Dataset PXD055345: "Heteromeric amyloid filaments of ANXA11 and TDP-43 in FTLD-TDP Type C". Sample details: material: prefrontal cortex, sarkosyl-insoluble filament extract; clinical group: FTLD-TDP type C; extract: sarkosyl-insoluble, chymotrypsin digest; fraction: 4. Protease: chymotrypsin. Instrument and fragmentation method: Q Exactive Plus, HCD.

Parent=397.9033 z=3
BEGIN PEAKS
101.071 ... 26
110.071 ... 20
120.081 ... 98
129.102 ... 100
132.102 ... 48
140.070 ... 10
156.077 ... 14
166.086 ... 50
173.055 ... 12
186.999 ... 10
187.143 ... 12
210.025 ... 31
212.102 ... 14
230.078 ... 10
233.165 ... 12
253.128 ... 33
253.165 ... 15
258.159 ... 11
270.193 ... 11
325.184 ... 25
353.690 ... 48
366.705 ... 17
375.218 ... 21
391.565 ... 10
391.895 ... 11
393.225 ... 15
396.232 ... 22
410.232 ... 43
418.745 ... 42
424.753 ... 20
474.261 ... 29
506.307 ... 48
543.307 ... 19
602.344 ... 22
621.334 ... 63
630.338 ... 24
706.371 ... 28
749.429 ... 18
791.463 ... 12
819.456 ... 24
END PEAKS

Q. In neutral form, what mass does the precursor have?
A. 1190.688 Da, calculated as (m/z − 1.00728) × 3.

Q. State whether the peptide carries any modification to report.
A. No, none.

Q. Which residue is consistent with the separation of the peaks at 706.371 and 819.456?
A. The match is leucine or isoleucine (L/I): gap 113.085, residue mass 113.084.

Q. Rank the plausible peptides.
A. HRVGQAGLQLL (99%)

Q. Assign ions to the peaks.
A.
101.071: Imm-Q
110.071: Imm-H
132.102: y1
353.690: b7^2
391.895: parent-H2O^3
410.232: b8^2
474.261: b9^2
706.371: b7
791.463: a8
819.456: b8